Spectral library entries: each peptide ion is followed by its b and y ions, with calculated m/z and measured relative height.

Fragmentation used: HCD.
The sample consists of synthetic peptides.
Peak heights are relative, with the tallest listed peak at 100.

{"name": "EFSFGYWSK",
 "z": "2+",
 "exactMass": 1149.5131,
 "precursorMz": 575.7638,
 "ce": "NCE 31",
 "ms2": [[147.11, 66, "y1+"], [234.14, 41, "y2+"], [277.12, 40, "b2+"], [364.15, 100, "b3+"], [420.22, 23, "y3+"], [568.24, 1, "b5+"], [583.29, 11, "y4+"], [640.31, 68, "y5+"], [787.38, 22, "y6+"], [874.41, 29, "y7+"]]}

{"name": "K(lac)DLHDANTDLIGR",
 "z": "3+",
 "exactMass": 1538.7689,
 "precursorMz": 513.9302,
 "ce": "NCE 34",
 "ms2": [[175.12, 47, "y1+"], [229.66, 2, "y4++"], [232.14, 60, "y2+"], [283.65, 12, "b4++"], [316.15, 16, "b2+"], [341.16, 41, "b5++"], [345.22, 90, "y3+"], [376.68, 11, "b6++"], [429.23, 11, "b3+"], [430.24, 3, "y8++"], [433.70, 19, "b7++"], [458.31, 100, "y4+"], [484.23, 5, "b8++"], [541.74, 3, "b9++"], [556.28, 6, "y10++"], [566.29, 14, "b4+"], [573.34, 67, "y5+"], [670.33, 3, "y12++"], [674.38, 29, "y6+"], [681.32, 27, "b5+"], [752.36, 27, "b6+"], [788.43, 15, "y7+"], [859.46, 5, "y8+"], [866.40, 27, "b7+"], [967.45, 3, "b8+"], [974.49, 8, "y9+"], [1082.47, 17, "b9+"], [1195.56, 3, "b10+"]]}

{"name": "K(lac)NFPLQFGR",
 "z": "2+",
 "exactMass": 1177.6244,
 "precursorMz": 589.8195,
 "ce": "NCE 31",
 "ms2": [[175.12, 72, "y1+"], [232.14, 11, "y2+"], [310.68, 3, "y5++"], [315.17, 60, "b2+"], [359.21, 10, "y6++"], [379.21, 16, "y3+"], [432.74, 5, "y7++"], [462.23, 31, "b3+"], [507.27, 15, "y4+"], [559.29, 1, "b4+"], [620.35, 33, "y5+"], [672.37, 1, "b5+"], [717.40, 100, "y6+"], [864.47, 44, "y7+"], [978.52, 17, "y8+"]]}

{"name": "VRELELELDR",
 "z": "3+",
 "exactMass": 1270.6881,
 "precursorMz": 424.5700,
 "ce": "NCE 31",
 "ms2": [[175.12, 94, "y1+"], [193.11, 4, "b3++"], [256.18, 4, "b2+"], [266.64, 3, "y4++"], [290.15, 22, "y2+"], [314.18, 22, "b5++"], [323.18, 11, "y5++"], [385.22, 16, "b3+"], [403.23, 79, "y3+"], [435.24, 3, "b7++"], [444.25, 1, "y7++"], [498.30, 43, "b4+"], [532.27, 81, "y4+"], [586.82, 1, "y9++"], [627.35, 100, "b5+"], [645.36, 42, "y5+"], [740.43, 22, "b6+"], [774.40, 1, "y6+"], [869.47, 7, "b7+"]]}

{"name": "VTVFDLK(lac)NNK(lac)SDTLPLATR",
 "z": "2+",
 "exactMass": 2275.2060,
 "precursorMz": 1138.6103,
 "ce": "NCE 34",
 "ms2": [[175.12, 17, "y1+"], [201.12, 15, "b2+"], [276.17, 12, "y2+"], [300.19, 5, "b3+"], [347.20, 16, "y3+"], [447.26, 3, "b4+"], [460.29, 4, "y4+"], [557.34, 100, "y5+"], [562.29, 6, "b5+"], [670.42, 12, "y6+"], [675.37, 5, "b6+"], [771.47, 24, "y7+"], [875.49, 3, "b7+"], [886.50, 9, "y8+"], [973.53, 31, "y9+"], [1173.65, 17, "y10+"], [1287.69, 22, "y11+"], [1303.69, 2, "b10+"], [1401.73, 43, "y12+"], [1601.85, 22, "y13+"], [1714.93, 7, "y14+"], [1829.96, 6, "y15+"], [1977.03, 3, "y16+"]]}

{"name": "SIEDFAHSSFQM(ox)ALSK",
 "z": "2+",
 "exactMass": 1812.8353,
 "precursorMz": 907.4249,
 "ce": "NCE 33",
 "ms2": [[147.11, 41, "y1+"], [201.12, 79, "b2+"], [234.14, 100, "y2+"], [330.17, 17, "b3+"], [347.23, 35, "y3+"], [418.27, 25, "y4+"], [445.19, 34, "b4+"], [565.30, 7, "y5+"], [576.28, 13, "y10++"], [592.26, 9, "b5+"], [611.80, 3, "y11++"], [625.28, 12, "b11++"], [663.30, 10, "b6+"], [685.33, 5, "y12++"], [693.36, 5, "y6+"], [698.80, 13, "b12++"], [742.85, 4, "y13++"], [800.36, 24, "b7+"], [807.37, 8, "y14++"], [834.37, 4, "b15++"], [840.43, 8, "y7+"], [887.39, 19, "b8+"], [927.46, 12, "y8+"], [974.42, 17, "b9+"], [1014.49, 37, "y9+"], [1121.49, 17, "b10+"], [1151.55, 31, "y10+"], [1222.59, 11, "y11+"], [1249.55, 28, "b11+"], [1369.66, 4, "y12+"], [1396.58, 8, "b12+"], [1467.62, 12, "b13+"], [1484.68, 4, "y13+"], [1580.70, 4, "b14+"]]}

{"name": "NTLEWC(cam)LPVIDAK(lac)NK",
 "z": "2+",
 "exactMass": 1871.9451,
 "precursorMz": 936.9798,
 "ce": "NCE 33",
 "ms2": [[147.11, 8, "y1+"], [216.10, 35, "b2+"], [261.16, 10, "y2+"], [329.18, 18, "b3+"], [458.22, 19, "b4+"], [461.27, 15, "y3+"], [478.77, 2, "y8++"], [532.31, 23, "y4+"], [644.30, 7, "b5+"], [647.34, 26, "y5+"], [760.42, 19, "y6+"], [859.49, 4, "y7+"], [956.54, 100, "y8+"], [1069.63, 25, "y9+"]]}

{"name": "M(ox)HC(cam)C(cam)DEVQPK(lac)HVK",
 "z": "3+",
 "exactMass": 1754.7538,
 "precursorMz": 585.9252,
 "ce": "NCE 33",
 "ms2": [[147.11, 15, "y1+"], [246.18, 6, "y2+"], [285.10, 13, "b2+"], [340.71, 16, "y5++"], [383.24, 20, "y3+"], [583.36, 9, "y4+"], [680.41, 100, "y5+"], [808.47, 7, "y6+"], [907.54, 5, "y7+"], [1036.58, 1, "y8+"], [1151.61, 1, "y9+"]]}

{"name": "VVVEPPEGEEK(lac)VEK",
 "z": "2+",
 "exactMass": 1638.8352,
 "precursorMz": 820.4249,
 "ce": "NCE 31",
 "ms2": [[147.11, 11, "y1+"], [199.14, 61, "b2+"], [276.16, 5, "y2+"], [298.21, 23, "b3+"], [427.26, 9, "b4+"], [524.31, 1, "b5+"], [558.77, 15, "y9++"], [575.34, 5, "y4+"], [607.30, 100, "y10++"], [633.32, 1, "b11++"], [704.38, 4, "y5+"], [721.36, 3, "y12++"], [770.89, 2, "y13++"], [807.42, 2, "b8+"], [833.43, 1, "y6+"], [890.45, 9, "y7+"], [1019.49, 3, "y8+"], [1065.51, 1, "b10+"], [1116.54, 11, "y9+"], [1213.59, 57, "y10+"], [1342.64, 1, "y11+"], [1441.71, 3, "y12+"]]}

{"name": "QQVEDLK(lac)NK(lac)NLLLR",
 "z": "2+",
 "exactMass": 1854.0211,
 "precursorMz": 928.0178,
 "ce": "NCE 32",
 "ms2": [[175.12, 97, "y1+"], [257.12, 67, "b2+"], [288.20, 44, "y2+"], [356.19, 21, "b3+"], [401.29, 41, "y3+"], [471.79, 5, "y7++"], [485.24, 5, "b4+"], [514.26, 5, "b8++"], [514.37, 18, "y4+"], [571.85, 4, "y8++"], [628.41, 41, "y5+"], [713.35, 9, "b6+"], [784.42, 11, "b12++"], [828.53, 78, "y6+"], [863.99, 5, "y13++"], [942.57, 95, "y7+"], [1142.69, 100, "y8+"], [1255.77, 42, "y9+"], [1341.66, 3, "b10+"], [1370.80, 66, "y10+"], [1454.75, 5, "b11+"], [1499.84, 67, "y11+"], [1567.83, 2, "b12+"], [1598.91, 37, "y12+"]]}

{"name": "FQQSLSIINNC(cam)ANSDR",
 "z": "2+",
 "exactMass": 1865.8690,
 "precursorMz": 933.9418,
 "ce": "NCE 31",
 "ms2": [[175.12, 60, "y1+"], [276.13, 100, "b2+"], [290.15, 12, "y2+"], [377.18, 20, "y3+"], [404.19, 29, "b3+"], [491.22, 22, "y4+"], [491.22, 22, "b4+"], [604.31, 12, "b5+"], [691.34, 6, "b6+"], [722.29, 9, "y6+"], [732.35, 2, "y13++"], [804.43, 3, "b7+"], [836.33, 14, "y7+"], [917.51, 3, "b8+"], [950.37, 66, "y8+"], [1063.46, 45, "y9+"], [1176.54, 26, "y10+"], [1263.57, 37, "y11+"], [1376.66, 6, "y12+"], [1376.66, 6, "b12+"], [1463.69, 9, "y13+"], [1577.74, 1, "b14+"], [1591.75, 1, "y14+"]]}